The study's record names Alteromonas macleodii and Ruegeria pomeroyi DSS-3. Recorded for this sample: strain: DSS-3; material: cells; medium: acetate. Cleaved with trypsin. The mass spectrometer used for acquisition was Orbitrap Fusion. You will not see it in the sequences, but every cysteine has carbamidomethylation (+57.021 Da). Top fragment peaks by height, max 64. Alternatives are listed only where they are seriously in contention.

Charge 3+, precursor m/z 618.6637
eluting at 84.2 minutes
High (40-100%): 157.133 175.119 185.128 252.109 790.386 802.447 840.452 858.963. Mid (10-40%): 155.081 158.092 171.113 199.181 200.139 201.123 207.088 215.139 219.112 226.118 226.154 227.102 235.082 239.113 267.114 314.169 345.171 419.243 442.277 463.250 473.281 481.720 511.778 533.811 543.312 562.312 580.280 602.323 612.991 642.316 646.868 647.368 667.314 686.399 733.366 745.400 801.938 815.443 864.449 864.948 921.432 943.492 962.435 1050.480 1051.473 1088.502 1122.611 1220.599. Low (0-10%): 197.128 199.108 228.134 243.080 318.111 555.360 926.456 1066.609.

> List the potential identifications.
HNLLRPYQVNAELMR
Confidence: confident, 99%

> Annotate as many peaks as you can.
158.092 y1-NH3 | 175.119 y1 | 235.082 b2-NH3 | 252.109 b2 | 314.169 internal AEL | 419.243 y3 | 511.778 b8++ | 612.991 precursor-NH3+++ | 733.366 y6 | 745.400 y12++ | 801.938 y13++ | 802.447 y13++ isotope | 858.963 y14++ | 1220.599 y10